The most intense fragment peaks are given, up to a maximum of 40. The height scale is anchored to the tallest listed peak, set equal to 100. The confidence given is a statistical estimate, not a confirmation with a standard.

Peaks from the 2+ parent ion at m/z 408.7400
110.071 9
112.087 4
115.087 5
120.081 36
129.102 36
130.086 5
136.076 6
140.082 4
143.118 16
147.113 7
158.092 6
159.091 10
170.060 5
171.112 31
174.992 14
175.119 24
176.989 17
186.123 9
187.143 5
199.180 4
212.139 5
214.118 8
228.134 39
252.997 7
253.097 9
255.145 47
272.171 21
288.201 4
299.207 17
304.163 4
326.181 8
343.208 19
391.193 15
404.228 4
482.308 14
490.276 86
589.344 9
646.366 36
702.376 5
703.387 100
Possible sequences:
1. LGGVFAPR | 99%
Formula: C38H61N11O9; Monoisotopic mass: 815.4654 Da; Error: +0.1 ppm; Bonds covered: 7 of 7; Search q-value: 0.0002; Organism: Drosophila melanogaster; Precursor neutral mass: 815.465 Da; Order not fixed by the main ion series: none
Labelled peaks:
175.119	y1
272.171	y2
343.208	y3
490.276	y4
589.344	y5
646.366	y6
703.387	y7
171.112	b2
228.134	b3
158.092	y1-NH3
255.145	y2-NH3
326.181	y3-NH3
143.118	a2
214.118	GGV internal
304.163	GVF internal
112.087	imm R-NH3
120.081	imm F

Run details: In terms of species, the sample is from Drosophila melanogaster. Proteins were digested with trypsin. Instrument: Q Exactive; fragmentation: HCD.